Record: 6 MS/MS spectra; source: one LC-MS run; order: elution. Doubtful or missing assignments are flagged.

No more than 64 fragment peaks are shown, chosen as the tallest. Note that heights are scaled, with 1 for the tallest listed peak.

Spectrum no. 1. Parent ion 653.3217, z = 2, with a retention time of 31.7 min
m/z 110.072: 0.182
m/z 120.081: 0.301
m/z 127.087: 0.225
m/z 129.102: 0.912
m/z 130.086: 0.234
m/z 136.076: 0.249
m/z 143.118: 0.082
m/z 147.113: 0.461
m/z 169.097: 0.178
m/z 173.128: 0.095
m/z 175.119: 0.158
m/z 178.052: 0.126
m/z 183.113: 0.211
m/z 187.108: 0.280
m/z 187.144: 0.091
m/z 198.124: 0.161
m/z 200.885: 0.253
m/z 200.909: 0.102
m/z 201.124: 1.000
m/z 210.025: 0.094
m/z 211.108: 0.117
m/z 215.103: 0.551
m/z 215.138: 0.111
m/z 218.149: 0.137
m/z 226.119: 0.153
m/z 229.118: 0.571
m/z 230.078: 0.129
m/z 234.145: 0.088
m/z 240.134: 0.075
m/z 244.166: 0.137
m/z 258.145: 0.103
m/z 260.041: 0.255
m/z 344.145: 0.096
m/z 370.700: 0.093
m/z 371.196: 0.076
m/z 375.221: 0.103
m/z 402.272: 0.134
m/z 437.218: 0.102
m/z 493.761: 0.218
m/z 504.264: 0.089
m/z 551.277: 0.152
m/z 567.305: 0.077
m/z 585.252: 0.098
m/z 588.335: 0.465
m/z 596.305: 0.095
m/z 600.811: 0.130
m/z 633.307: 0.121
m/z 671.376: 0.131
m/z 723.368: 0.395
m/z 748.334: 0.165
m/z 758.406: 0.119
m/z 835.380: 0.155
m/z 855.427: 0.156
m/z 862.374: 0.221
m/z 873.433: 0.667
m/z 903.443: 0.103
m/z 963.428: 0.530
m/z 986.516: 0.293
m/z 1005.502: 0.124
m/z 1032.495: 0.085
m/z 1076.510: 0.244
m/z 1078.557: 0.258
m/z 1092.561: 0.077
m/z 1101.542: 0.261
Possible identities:
1) EVITNDEEVEK with an M+1 precursor (fairly confident, 90%)
Elemental formula: C54H89N13O24; Calculated monoisotopic mass: 1303.6143 Da; Explained intensity: 35%; Cleavages seen: 8 of 10; Residues whose order the peaks leave open: E1-V2, V9-E10
Ions assigned:
m/z 110.072: 0.182 <n/a>
m/z 120.081: 0.301 <n/a>
m/z 127.087: 0.225 <n/a>
m/z 129.102: 0.912 <y1-H2O>
m/z 130.086: 0.234 <y1-NH3>
m/z 136.076: 0.249 <n/a>
m/z 143.118: 0.082 <n/a>
m/z 147.113: 0.461 <y1>
m/z 169.097: 0.178 <n/a>
m/z 173.128: 0.095 <n/a>
m/z 175.119: 0.158 <n/a>
m/z 178.052: 0.126 <n/a>
m/z 183.113: 0.211 <n/a>
m/z 187.108: 0.280 <n/a>
m/z 187.144: 0.091 <n/a>
m/z 198.124: 0.161 <n/a>
m/z 200.885: 0.253 <n/a>
m/z 200.909: 0.102 <n/a>
m/z 201.124: 1.000 <a2>
m/z 210.025: 0.094 <n/a>
m/z 211.108: 0.117 <b2-H2O>
m/z 215.103: 0.551 <n/a>
m/z 215.138: 0.111 <n/a>
m/z 218.149: 0.137 <n/a>
m/z 226.119: 0.153 <n/a>
m/z 229.118: 0.571 <b2>
m/z 230.078: 0.129 <n/a>
m/z 234.145: 0.088 <n/a>
m/z 240.134: 0.075 <n/a>
m/z 244.166: 0.137 <n/a>
m/z 258.145: 0.103 <y2-H2O>
m/z 260.041: 0.255 <n/a>
m/z 344.145: 0.096 <n/a>
m/z 370.700: 0.093 <n/a>
m/z 371.196: 0.076 <n/a>
m/z 375.221: 0.103 <y3>
m/z 402.272: 0.134 <n/a>
m/z 437.218: 0.102 <n/a>
m/z 493.761: 0.218 <n/a>
m/z 504.264: 0.089 <y4>
m/z 551.277: 0.152 <n/a>
m/z 567.305: 0.077 <n/a>
m/z 585.252: 0.098 <n/a>
m/z 588.335: 0.465 <n/a>
m/z 596.305: 0.095 <n/a>
m/z 600.811: 0.130 <n/a>
m/z 633.307: 0.121 <y5>
m/z 671.376: 0.131 <n/a>
m/z 723.368: 0.395 <n/a>
m/z 748.334: 0.165 <y6>
m/z 758.406: 0.119 <n/a>
m/z 835.380: 0.155 <n/a>
m/z 855.427: 0.156 <n/a>
m/z 862.374: 0.221 <y7>
m/z 873.433: 0.667 <n/a>
m/z 903.443: 0.103 <n/a>
m/z 963.428: 0.530 <y8>
m/z 986.516: 0.293 <n/a>
m/z 1005.502: 0.124 <n/a>
m/z 1032.495: 0.085 <n/a>
m/z 1076.510: 0.244 <y9>
m/z 1078.557: 0.258 <n/a>
m/z 1092.561: 0.077 <n/a>
m/z 1101.542: 0.261 <n/a>

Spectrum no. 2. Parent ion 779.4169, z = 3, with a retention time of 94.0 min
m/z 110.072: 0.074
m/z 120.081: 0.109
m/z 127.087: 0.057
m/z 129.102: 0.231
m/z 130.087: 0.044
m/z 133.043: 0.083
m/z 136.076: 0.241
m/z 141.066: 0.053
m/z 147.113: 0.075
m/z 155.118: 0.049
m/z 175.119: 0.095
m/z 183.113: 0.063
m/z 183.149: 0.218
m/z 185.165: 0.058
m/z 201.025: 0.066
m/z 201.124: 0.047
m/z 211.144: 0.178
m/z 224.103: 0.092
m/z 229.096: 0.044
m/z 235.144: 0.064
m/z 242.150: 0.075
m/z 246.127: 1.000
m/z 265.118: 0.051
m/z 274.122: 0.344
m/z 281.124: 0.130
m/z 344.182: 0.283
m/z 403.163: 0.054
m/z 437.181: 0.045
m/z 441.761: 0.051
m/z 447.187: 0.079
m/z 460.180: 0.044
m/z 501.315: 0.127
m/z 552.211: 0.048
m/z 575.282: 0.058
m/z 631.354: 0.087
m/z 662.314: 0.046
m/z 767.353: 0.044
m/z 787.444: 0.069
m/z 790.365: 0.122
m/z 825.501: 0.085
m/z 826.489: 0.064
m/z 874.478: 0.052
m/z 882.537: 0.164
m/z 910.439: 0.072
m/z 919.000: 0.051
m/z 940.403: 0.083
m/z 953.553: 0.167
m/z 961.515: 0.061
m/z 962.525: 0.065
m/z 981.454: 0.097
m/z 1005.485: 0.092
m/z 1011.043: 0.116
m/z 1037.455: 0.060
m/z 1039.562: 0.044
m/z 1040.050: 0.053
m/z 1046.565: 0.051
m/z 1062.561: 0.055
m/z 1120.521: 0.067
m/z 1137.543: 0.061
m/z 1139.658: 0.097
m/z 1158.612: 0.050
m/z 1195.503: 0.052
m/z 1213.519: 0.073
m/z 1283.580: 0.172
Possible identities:
1) LVQGFEKQ[Deamidated]DILTSSGVTLAGNR with an M+2 precursor (tentative, 40%)
2) LVQ[Deamidated]GFEKQDILTSSGVTLAGNR with an M+2 precursor (doubtful, 35%)
3) LVQGFEKQDILTSSGVTLAGNR with an M+3 precursor (doubtful, 15%)
The extra dalton could be deamidation or an isotope peak.
Ions assigned (first sequence):
m/z 110.072: 0.074 <n/a>
m/z 120.081: 0.109 <Imm-F>
m/z 127.087: 0.057 <n/a>
m/z 129.102: 0.231 <n/a>
m/z 130.087: 0.044 <n/a>
m/z 133.043: 0.083 <n/a>
m/z 136.076: 0.241 <n/a>
m/z 141.066: 0.053 <n/a>
m/z 147.113: 0.075 <n/a>
m/z 155.118: 0.049 <n/a>
m/z 175.119: 0.095 <y1>
m/z 183.113: 0.063 <n/a>
m/z 183.149: 0.218 <n/a>
m/z 185.165: 0.058 <a2>
m/z 201.025: 0.066 <n/a>
m/z 201.124: 0.047 <n/a>
m/z 211.144: 0.178 <n/a>
m/z 224.103: 0.092 <n/a>
m/z 229.096: 0.044 <n/a>
m/z 235.144: 0.064 <n/a>
m/z 242.150: 0.075 <n/a>
m/z 246.127: 1.000 <n/a>
m/z 265.118: 0.051 <n/a>
m/z 274.122: 0.344 <n/a>
m/z 281.124: 0.130 <n/a>
m/z 344.182: 0.283 <n/a>
m/z 403.163: 0.054 <n/a>
m/z 437.181: 0.045 <n/a>
m/z 441.761: 0.051 <n/a>
m/z 447.187: 0.079 <n/a>
m/z 460.180: 0.044 <n/a>
m/z 501.315: 0.127 <n/a>
m/z 552.211: 0.048 <n/a>
m/z 575.282: 0.058 <n/a>
m/z 631.354: 0.087 <y6>
m/z 662.314: 0.046 <n/a>
m/z 767.353: 0.044 <n/a>
m/z 787.444: 0.069 <y8>
m/z 790.365: 0.122 <n/a>
m/z 825.501: 0.085 <n/a>
m/z 826.489: 0.064 <n/a>
m/z 874.478: 0.052 <y9>
m/z 882.537: 0.164 <n/a>
m/z 910.439: 0.072 <n/a>
m/z 919.000: 0.051 <n/a>
m/z 940.403: 0.083 <n/a>
m/z 953.553: 0.167 <n/a>
m/z 961.515: 0.061 <y10>
m/z 962.525: 0.065 <y10 13C>
m/z 981.454: 0.097 <n/a>
m/z 1005.485: 0.092 <n/a>
m/z 1011.043: 0.116 <n/a>
m/z 1037.455: 0.060 <n/a>
m/z 1039.562: 0.044 <n/a>
m/z 1040.050: 0.053 <n/a>
m/z 1046.565: 0.051 <n/a>
m/z 1062.561: 0.055 <y11>
m/z 1120.521: 0.067 <n/a>
m/z 1137.543: 0.061 <n/a>
m/z 1139.658: 0.097 <n/a>
m/z 1158.612: 0.050 <y12-NH3>
m/z 1195.503: 0.052 <n/a>
m/z 1213.519: 0.073 <n/a>
m/z 1283.580: 0.172 <n/a>

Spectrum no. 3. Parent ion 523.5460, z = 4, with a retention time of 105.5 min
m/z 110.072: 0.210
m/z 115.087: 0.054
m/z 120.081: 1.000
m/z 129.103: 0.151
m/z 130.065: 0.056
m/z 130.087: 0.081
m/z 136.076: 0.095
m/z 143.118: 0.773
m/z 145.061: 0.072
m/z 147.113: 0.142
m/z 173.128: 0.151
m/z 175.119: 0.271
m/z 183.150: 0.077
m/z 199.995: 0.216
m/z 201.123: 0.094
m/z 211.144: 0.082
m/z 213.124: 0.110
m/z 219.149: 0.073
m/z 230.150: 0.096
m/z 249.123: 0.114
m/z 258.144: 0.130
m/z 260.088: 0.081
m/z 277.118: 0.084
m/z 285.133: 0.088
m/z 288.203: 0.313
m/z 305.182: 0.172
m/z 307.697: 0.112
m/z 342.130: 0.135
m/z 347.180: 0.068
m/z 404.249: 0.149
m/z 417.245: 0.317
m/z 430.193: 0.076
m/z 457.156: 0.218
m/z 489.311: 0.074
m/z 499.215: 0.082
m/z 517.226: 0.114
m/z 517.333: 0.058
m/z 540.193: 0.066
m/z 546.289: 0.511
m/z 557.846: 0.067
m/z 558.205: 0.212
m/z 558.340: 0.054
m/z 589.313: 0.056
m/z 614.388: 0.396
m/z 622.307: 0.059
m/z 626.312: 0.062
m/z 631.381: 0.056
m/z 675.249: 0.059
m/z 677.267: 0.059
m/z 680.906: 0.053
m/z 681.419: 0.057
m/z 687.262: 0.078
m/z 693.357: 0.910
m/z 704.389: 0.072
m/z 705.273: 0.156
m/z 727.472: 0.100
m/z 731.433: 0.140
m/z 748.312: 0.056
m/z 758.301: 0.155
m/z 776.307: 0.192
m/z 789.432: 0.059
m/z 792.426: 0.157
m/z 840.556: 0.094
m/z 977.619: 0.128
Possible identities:
1) [Carbamidomethyl]-LSGDSLTVFHHILPLVGTK (tentative, 50%)
2) LSGD[Carbamidomethyl]SLTVFHHILPLVGTK (doubtful, 15%)
Too few site-determining ions to place the modification firmly.
Ions assigned (first sequence):
m/z 110.072: 0.210 <Imm-H>
m/z 115.087: 0.054 <n/a>
m/z 120.081: 1.000 <Imm-F>
m/z 129.103: 0.151 <y1-H2O>
m/z 130.065: 0.056 <n/a>
m/z 130.087: 0.081 <y1-NH3>
m/z 136.076: 0.095 <n/a>
m/z 143.118: 0.773 <a1>
m/z 145.061: 0.072 <int. SG>
m/z 147.113: 0.142 <y1>
m/z 173.128: 0.151 <int. SL-CO>
m/z 175.119: 0.271 <n/a>
m/z 183.150: 0.077 <int. LP-CO>
m/z 199.995: 0.216 <n/a>
m/z 201.123: 0.094 <int. SL>
m/z 211.144: 0.082 <int. LP>
m/z 213.124: 0.110 <n/a>
m/z 219.149: 0.073 <n/a>
m/z 230.150: 0.096 <a2>
m/z 249.123: 0.114 <n/a>
m/z 258.144: 0.130 <b2>
m/z 260.088: 0.081 <int. SGD>
m/z 277.118: 0.084 <n/a>
m/z 285.133: 0.088 <int. FH>
m/z 288.203: 0.313 <n/a>
m/z 305.182: 0.172 <y3>
m/z 307.697: 0.112 <y6^2>
m/z 342.130: 0.135 <n/a>
m/z 347.180: 0.068 <n/a>
m/z 404.249: 0.149 <y4>
m/z 417.245: 0.317 <n/a>
m/z 430.193: 0.076 <b4>
m/z 457.156: 0.218 <n/a>
m/z 489.311: 0.074 <y9^2>
m/z 499.215: 0.082 <b5-H2O>
m/z 517.226: 0.114 <b5>
m/z 517.333: 0.058 <y5>
m/z 540.193: 0.066 <n/a>
m/z 546.289: 0.511 <n/a>
m/z 557.846: 0.067 <y10^2>
m/z 558.205: 0.212 <n/a>
m/z 558.340: 0.054 <n/a>
m/z 589.313: 0.056 <n/a>
m/z 614.388: 0.396 <y6>
m/z 622.307: 0.059 <n/a>
m/z 626.312: 0.062 <b11^2>
m/z 631.381: 0.056 <y11^2>
m/z 675.249: 0.059 <n/a>
m/z 677.267: 0.059 <n/a>
m/z 680.906: 0.053 <y12^2>
m/z 681.419: 0.057 <n/a>
m/z 687.262: 0.078 <n/a>
m/z 693.357: 0.910 <n/a>
m/z 704.389: 0.072 <n/a>
m/z 705.273: 0.156 <n/a>
m/z 727.472: 0.100 <y7>
m/z 731.433: 0.140 <y13^2>
m/z 748.312: 0.056 <n/a>
m/z 758.301: 0.155 <n/a>
m/z 776.307: 0.192 <n/a>
m/z 789.432: 0.059 <n/a>
m/z 792.426: 0.157 <n/a>
m/z 840.556: 0.094 <y8>
m/z 977.619: 0.128 <y9>

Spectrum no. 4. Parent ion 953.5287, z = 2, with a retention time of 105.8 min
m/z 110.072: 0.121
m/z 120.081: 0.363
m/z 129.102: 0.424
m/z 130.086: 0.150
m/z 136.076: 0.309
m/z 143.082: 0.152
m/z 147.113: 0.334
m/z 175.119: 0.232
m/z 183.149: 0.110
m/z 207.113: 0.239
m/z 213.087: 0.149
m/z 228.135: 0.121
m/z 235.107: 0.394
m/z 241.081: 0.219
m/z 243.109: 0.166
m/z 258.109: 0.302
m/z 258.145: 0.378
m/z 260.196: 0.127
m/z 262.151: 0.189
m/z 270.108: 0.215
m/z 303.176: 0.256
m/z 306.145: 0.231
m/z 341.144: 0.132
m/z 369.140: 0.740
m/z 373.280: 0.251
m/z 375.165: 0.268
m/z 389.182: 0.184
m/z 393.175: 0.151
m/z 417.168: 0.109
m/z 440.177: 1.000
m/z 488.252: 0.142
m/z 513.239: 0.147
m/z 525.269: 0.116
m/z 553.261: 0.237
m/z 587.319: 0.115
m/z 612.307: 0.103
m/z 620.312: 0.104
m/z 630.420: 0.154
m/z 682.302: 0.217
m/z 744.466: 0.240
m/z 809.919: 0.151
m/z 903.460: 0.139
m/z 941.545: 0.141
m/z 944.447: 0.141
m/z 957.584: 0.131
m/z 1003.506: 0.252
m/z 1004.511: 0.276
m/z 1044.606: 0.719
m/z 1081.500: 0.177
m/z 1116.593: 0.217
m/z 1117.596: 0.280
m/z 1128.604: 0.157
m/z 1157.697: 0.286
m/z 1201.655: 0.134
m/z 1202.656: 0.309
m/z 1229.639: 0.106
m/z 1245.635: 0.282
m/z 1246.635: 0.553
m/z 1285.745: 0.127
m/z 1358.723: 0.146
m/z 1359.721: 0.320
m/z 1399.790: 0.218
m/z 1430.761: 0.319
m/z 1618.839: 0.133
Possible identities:
1) SFASLNQISNVNSGILIK with an M+1 precursor (confident, 99%)
Elemental formula: C84H141N23O27; Calculated monoisotopic mass: 1904.0367 Da; Explained intensity: 34%; Cleavages seen: 12 of 17; Residues whose order the peaks leave open: S1-F2, S9-V11, S13-I15
Ions assigned:
m/z 110.072: 0.121 <n/a>
m/z 120.081: 0.363 <Imm-F>
m/z 129.102: 0.424 <y1-H2O>
m/z 130.086: 0.150 <y1-NH3>
m/z 136.076: 0.309 <n/a>
m/z 143.082: 0.152 <n/a>
m/z 147.113: 0.334 <y1>
m/z 175.119: 0.232 <n/a>
m/z 183.149: 0.110 <n/a>
m/z 207.113: 0.239 <a2>
m/z 213.087: 0.149 <n/a>
m/z 228.135: 0.121 <n/a>
m/z 235.107: 0.394 <b2>
m/z 241.081: 0.219 <n/a>
m/z 243.109: 0.166 <n/a>
m/z 258.109: 0.302 <n/a>
m/z 258.145: 0.378 <int. SGI>
m/z 260.196: 0.127 <y2>
m/z 262.151: 0.189 <n/a>
m/z 270.108: 0.215 <n/a>
m/z 303.176: 0.256 <n/a>
m/z 306.145: 0.231 <b3>
m/z 341.144: 0.132 <n/a>
m/z 369.140: 0.740 <n/a>
m/z 373.280: 0.251 <y3>
m/z 375.165: 0.268 <b4-H2O>
m/z 389.182: 0.184 <n/a>
m/z 393.175: 0.151 <b4>
m/z 417.168: 0.109 <n/a>
m/z 440.177: 1.000 <n/a>
m/z 488.252: 0.142 <b5-H2O>
m/z 513.239: 0.147 <n/a>
m/z 525.269: 0.116 <n/a>
m/z 553.261: 0.237 <n/a>
m/z 587.319: 0.115 <n/a>
m/z 612.307: 0.103 <n/a>
m/z 620.312: 0.104 <n/a>
m/z 630.420: 0.154 <y6>
m/z 682.302: 0.217 <n/a>
m/z 744.466: 0.240 <y7>
m/z 809.919: 0.151 <n/a>
m/z 903.460: 0.139 <n/a>
m/z 941.545: 0.141 <n/a>
m/z 944.447: 0.141 <n/a>
m/z 957.584: 0.131 <n/a>
m/z 1003.506: 0.252 <n/a>
m/z 1004.511: 0.276 <n/a>
m/z 1044.606: 0.719 <y10>
m/z 1081.500: 0.177 <n/a>
m/z 1116.593: 0.217 <n/a>
m/z 1117.596: 0.280 <n/a>
m/z 1128.604: 0.157 <n/a>
m/z 1157.697: 0.286 <y11>
m/z 1201.655: 0.134 <n/a>
m/z 1202.656: 0.309 <n/a>
m/z 1229.639: 0.106 <n/a>
m/z 1245.635: 0.282 <n/a>
m/z 1246.635: 0.553 <n/a>
m/z 1285.745: 0.127 <y12>
m/z 1358.723: 0.146 <n/a>
m/z 1359.721: 0.320 <n/a>
m/z 1399.790: 0.218 <y13>
m/z 1430.761: 0.319 <n/a>
m/z 1618.839: 0.133 <n/a>

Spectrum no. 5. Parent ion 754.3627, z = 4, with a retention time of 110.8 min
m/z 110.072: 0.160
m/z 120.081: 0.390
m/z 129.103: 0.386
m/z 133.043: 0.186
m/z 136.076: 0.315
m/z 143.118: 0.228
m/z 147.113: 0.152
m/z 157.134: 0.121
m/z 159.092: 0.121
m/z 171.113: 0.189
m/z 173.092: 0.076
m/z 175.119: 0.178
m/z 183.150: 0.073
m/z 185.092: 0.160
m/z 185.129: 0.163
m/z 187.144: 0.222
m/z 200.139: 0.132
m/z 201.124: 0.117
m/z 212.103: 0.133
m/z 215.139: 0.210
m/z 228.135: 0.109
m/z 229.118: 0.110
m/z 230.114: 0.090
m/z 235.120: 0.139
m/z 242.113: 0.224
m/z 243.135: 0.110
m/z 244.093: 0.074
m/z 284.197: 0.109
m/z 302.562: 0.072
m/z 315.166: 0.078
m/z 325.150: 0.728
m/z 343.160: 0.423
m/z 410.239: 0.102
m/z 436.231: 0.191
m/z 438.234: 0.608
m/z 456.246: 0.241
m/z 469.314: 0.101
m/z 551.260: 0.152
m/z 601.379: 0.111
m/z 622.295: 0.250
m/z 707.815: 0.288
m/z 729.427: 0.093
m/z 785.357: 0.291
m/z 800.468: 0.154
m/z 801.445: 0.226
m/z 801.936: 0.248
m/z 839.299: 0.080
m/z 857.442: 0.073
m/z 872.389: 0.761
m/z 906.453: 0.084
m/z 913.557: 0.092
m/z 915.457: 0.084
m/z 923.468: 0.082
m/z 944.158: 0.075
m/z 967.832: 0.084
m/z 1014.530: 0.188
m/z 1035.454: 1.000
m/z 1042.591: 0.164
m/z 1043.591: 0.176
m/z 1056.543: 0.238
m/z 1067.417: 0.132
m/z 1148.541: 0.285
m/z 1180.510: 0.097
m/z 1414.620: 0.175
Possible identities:
1) EAC[Carbamidomethyl]DQKPLC[Carbamidomethyl]VVALLPHILDC[Carbamidomethyl]QSEC[Carbamidomethyl]R with an M+3 precursor (tentative, 60%)
Ions assigned:
m/z 110.072: 0.160 <Imm-H>
m/z 120.081: 0.390 <n/a>
m/z 129.103: 0.386 <n/a>
m/z 133.043: 0.186 <Imm-C(cam)>
m/z 136.076: 0.315 <n/a>
m/z 143.118: 0.228 <n/a>
m/z 147.113: 0.152 <n/a>
m/z 157.134: 0.121 <n/a>
m/z 159.092: 0.121 <n/a>
m/z 171.113: 0.189 <n/a>
m/z 173.092: 0.076 <a2>
m/z 175.119: 0.178 <y1>
m/z 183.150: 0.073 <n/a>
m/z 185.092: 0.160 <n/a>
m/z 185.129: 0.163 <n/a>
m/z 187.144: 0.222 <n/a>
m/z 200.139: 0.132 <n/a>
m/z 201.124: 0.117 <n/a>
m/z 212.103: 0.133 <n/a>
m/z 215.139: 0.210 <n/a>
m/z 228.135: 0.109 <n/a>
m/z 229.118: 0.110 <n/a>
m/z 230.114: 0.090 <n/a>
m/z 235.120: 0.139 <n/a>
m/z 242.113: 0.224 <n/a>
m/z 243.135: 0.110 <n/a>
m/z 244.093: 0.074 <n/a>
m/z 284.197: 0.109 <n/a>
m/z 302.562: 0.072 <n/a>
m/z 315.166: 0.078 <n/a>
m/z 325.150: 0.728 <n/a>
m/z 343.160: 0.423 <n/a>
m/z 410.239: 0.102 <n/a>
m/z 436.231: 0.191 <n/a>
m/z 438.234: 0.608 <n/a>
m/z 456.246: 0.241 <n/a>
m/z 469.314: 0.101 <n/a>
m/z 551.260: 0.152 <n/a>
m/z 601.379: 0.111 <n/a>
m/z 622.295: 0.250 <n/a>
m/z 707.815: 0.288 <y11^2>
m/z 729.427: 0.093 <n/a>
m/z 785.357: 0.291 <n/a>
m/z 800.468: 0.154 <n/a>
m/z 801.445: 0.226 <n/a>
m/z 801.936: 0.248 <n/a>
m/z 839.299: 0.080 <n/a>
m/z 857.442: 0.073 <n/a>
m/z 872.389: 0.761 <n/a>
m/z 906.453: 0.084 <n/a>
m/z 913.557: 0.092 <n/a>
m/z 915.457: 0.084 <n/a>
m/z 923.468: 0.082 <n/a>
m/z 944.158: 0.075 <n/a>
m/z 967.832: 0.084 <n/a>
m/z 1014.530: 0.188 <n/a>
m/z 1035.454: 1.000 <n/a>
m/z 1042.591: 0.164 <n/a>
m/z 1043.591: 0.176 <n/a>
m/z 1056.543: 0.238 <n/a>
m/z 1067.417: 0.132 <y8>
m/z 1148.541: 0.285 <n/a>
m/z 1180.510: 0.097 <y9>
m/z 1414.620: 0.175 <y11>

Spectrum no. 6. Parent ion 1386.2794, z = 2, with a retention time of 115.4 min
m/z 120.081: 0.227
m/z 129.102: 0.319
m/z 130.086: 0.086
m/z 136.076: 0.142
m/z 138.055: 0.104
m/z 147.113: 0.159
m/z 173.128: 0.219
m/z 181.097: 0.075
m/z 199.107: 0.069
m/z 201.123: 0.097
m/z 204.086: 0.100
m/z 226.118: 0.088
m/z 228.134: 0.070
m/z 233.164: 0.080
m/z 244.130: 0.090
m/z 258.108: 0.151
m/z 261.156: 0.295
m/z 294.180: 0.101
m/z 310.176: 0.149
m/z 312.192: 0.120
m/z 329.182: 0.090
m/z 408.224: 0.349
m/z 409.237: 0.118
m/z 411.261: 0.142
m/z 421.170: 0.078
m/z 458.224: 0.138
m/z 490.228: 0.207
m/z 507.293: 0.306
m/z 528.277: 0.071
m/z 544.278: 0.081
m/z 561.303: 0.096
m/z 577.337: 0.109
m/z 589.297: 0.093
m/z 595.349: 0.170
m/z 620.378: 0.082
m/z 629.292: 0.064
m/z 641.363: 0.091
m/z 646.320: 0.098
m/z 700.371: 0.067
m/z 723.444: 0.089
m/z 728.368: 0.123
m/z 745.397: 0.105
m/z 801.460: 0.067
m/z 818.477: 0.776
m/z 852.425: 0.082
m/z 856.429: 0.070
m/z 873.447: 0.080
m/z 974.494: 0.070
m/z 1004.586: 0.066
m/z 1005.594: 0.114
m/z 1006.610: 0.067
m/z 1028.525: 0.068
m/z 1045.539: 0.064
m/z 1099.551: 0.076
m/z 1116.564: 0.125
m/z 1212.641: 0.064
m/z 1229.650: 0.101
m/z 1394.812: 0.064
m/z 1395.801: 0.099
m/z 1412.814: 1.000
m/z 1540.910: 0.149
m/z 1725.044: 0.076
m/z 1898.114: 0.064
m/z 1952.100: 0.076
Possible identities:
1) FLNDVGVQTAALKPPLTSVPTIVFNK with an M+2 precursor (confident, 99%)
Elemental formula: C129H209N31O36; Calculated monoisotopic mass: 2768.5477 Da; Explained intensity: 76%; Cleavages seen: 17 of 25; Residues whose order the peaks leave open: F1-L2, N3-D4, P14-T17, S18-V19, P20-T21, F24-N25
Ions assigned:
m/z 120.081: 0.227 <Imm-F>
m/z 129.102: 0.319 <y1-H2O>
m/z 130.086: 0.086 <y1-NH3>
m/z 136.076: 0.142 <n/a>
m/z 138.055: 0.104 <n/a>
m/z 147.113: 0.159 <y1>
m/z 173.128: 0.219 <n/a>
m/z 181.097: 0.075 <int. PT-H2O>
m/z 199.107: 0.069 <int. PT>
m/z 201.123: 0.097 <n/a>
m/z 204.086: 0.100 <n/a>
m/z 226.118: 0.088 <n/a>
m/z 228.134: 0.070 <int. LN>
m/z 233.164: 0.080 <a2>
m/z 244.130: 0.090 <y2-NH3>
m/z 258.108: 0.151 <n/a>
m/z 261.156: 0.295 <b2>
m/z 294.180: 0.101 <int. PLT-H2O>
m/z 310.176: 0.149 <n/a>
m/z 312.192: 0.120 <int. PLT>
m/z 329.182: 0.090 <int. VQT>
m/z 408.224: 0.349 <y3>
m/z 409.237: 0.118 <n/a>
m/z 411.261: 0.142 <int. VPTI>
m/z 421.170: 0.078 <n/a>
m/z 458.224: 0.138 <n/a>
m/z 490.228: 0.207 <b4>
m/z 507.293: 0.306 <y4>
m/z 528.277: 0.071 <n/a>
m/z 544.278: 0.081 <n/a>
m/z 561.303: 0.096 <a5>
m/z 577.337: 0.109 <n/a>
m/z 589.297: 0.093 <b5>
m/z 595.349: 0.170 <int. PPLTSV>
m/z 620.378: 0.082 <y5>
m/z 629.292: 0.064 <b6-NH3>
m/z 641.363: 0.091 <n/a>
m/z 646.320: 0.098 <b6>
m/z 700.371: 0.067 <n/a>
m/z 723.444: 0.089 <n/a>
m/z 728.368: 0.123 <b7-NH3>
m/z 745.397: 0.105 <b7>
m/z 801.460: 0.067 <y7-NH3>
m/z 818.477: 0.776 <y7>
m/z 852.425: 0.082 <n/a>
m/z 856.429: 0.070 <b8-NH3>
m/z 873.447: 0.080 <b8>
m/z 974.494: 0.070 <b9>
m/z 1004.586: 0.066 <y9>
m/z 1005.594: 0.114 <y9 13C>
m/z 1006.610: 0.067 <n/a>
m/z 1028.525: 0.068 <n/a>
m/z 1045.539: 0.064 <b10>
m/z 1099.551: 0.076 <b11-NH3>
m/z 1116.564: 0.125 <b11>
m/z 1212.641: 0.064 <b12-NH3>
m/z 1229.650: 0.101 <b12>
m/z 1394.812: 0.064 <y13-H2O>
m/z 1395.801: 0.099 <y13-NH3>
m/z 1412.814: 1.000 <y13>
m/z 1540.910: 0.149 <y14>
m/z 1725.044: 0.076 <y16>
m/z 1898.114: 0.064 <n/a>
m/z 1952.100: 0.076 <b19>

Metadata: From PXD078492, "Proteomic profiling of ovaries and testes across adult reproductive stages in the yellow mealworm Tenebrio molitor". The sample analysed here came from Tenebrio molitor. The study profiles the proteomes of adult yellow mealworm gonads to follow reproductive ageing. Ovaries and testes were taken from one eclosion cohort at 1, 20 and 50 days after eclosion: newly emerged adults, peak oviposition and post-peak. Conditions of this sample: material: ovary; time: 1 days post-eclosion. The enzyme used for digestion was trypsin. Instrument used: Q Exactive HF. Fragmentation used: HCD.